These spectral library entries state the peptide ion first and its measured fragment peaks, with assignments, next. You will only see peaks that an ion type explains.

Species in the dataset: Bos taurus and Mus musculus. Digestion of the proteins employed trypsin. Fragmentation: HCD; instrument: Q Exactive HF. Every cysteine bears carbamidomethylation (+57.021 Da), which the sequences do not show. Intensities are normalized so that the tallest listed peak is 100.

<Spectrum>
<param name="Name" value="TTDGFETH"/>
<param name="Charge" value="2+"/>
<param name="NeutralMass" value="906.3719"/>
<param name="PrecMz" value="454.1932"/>
<mz_values>74.061 84.045 88.040 102.055 110.072 120.081 156.077 175.106 185.092 189.087 203.102 217.081 239.114 257.124 320.124 368.155 386.163 590.256 705.281</mz_values>
<intensity_values>39 18 7 9 40 30 100 67 23 5 35 6 18 52 9 15 9 15 8</intensity_values>
<ion>"a1" "imm E-H2O" "imm D" "imm E" "imm H" "imm F" "y1" "a2" "b2-H2O" "internal-TD-CO" "b2" "internal-TD" "y2-H2O" "y2" "internal-DGF" "y3-H2O" "y3" "y5" "y6"</ion>
</Spectrum>
Assignment confidence: secure

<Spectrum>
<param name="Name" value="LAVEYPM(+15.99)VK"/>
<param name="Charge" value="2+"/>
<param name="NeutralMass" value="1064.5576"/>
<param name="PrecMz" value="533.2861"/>
<mz_values>84.081 86.097 102.055 104.053 129.102 130.086 136.076 143.118 147.113 157.133 171.113 185.128 201.123 229.119 245.096 246.181 284.197 344.163 426.271 490.269 589.335 653.329 718.373 782.375 817.444 881.443 952.476</mz_values>
<intensity_values>5 100 10 5 14 7 20 19 11 72 13 84 26 25 23 5 5 14 44 71 18 34 17 18 16 13 6</intensity_values>
<ion>"imm K-NH3" "imm L/I" "imm E" "imm M" "y1-H2O" "y1-NH3" "imm Y" "internal-AV-CO" "y1" "a2" "internal-AV" "b2" "internal-VE-CO" "internal-VE" "internal-PM(+15.99)" "y2" "b3" "internal-PM(+15.99)V" "y4-CH4SO" "y4" "y5-CH4SO" "y5" "y6-CH4SO" "y6" "y7-CH4SO" "y7" "y8"</ion>
</Spectrum>
Assignment confidence: probable
Also possible: LAVEYP(+15.99)MVK (outside chance)

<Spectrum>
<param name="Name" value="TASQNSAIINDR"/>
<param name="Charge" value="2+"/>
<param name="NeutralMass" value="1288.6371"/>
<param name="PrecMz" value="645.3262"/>
<mz_values>101.071 145.097 159.077 173.092 175.119 198.088 202.082 216.098 242.113 243.109 260.124 273.119 290.147 330.138 370.174 387.161 401.179 404.188 506.764 517.273 630.357 701.392 770.413 788.425 885.445 902.470 1013.505 1030.522 1100.532 1117.557</mz_values>
<intensity_values>22 66 6 65 48 13 5 48 10 7 9 8 10 7 6 10 5 42 8 70 57 59 6 73 19 100 13 16 6 33</intensity_values>
<ion>"imm Q" "a2" "internal-AS" "b2" "y1" "internal-SQ-H2O" "internal-NS" "internal-SQ" "b3-H2O" "internal-QN" "b3" "y2-NH3" "y2" "internal-SQN" "b4-H2O" "y3-NH3" "internal-ASQN" "y3" "y9-H2O 2+" "y4" "y5" "y6" "y7-H2O" "y7" "y8-NH3" "y8" "y9-NH3" "y9" "y10-NH3" "y10"</ion>
</Spectrum>
Assignment confidence: secure

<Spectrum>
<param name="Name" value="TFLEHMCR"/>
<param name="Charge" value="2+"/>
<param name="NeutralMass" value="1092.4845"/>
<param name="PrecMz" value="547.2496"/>
<mz_values>84.045 86.097 110.072 120.081 175.119 215.139 221.129 233.165 243.134 249.096 249.123 261.159 267.108 269.106 302.129 335.148 357.642 362.205 366.648 380.194 423.193 449.164 466.190 496.723 586.218 603.249 714.277 732.291 845.375</mz_values>
<intensity_values>3 26 15 59 19 4 100 7 4 3 38 3 3 3 21 10 7 4 3 5 12 3 16 5 4 34 4 33 31</intensity_values>
<ion>"imm E-H2O" "imm L/I" "imm H" "imm F" "y1" "internal-LE-CO" "a2" "internal-FL-CO" "internal-LE" "internal-EH-H2O" "b2" "internal-FL" "internal-EH" "internal-HM" "y4 2+" "y2" "y5-H2O 2+" "b3" "y5 2+" "internal-LEH" "y6 2+" "y3-NH3" "y3" "y7 2+" "y4-NH3" "y4" "y5-H2O" "y5" "y6"</ion>
</Spectrum>
Assignment confidence: secure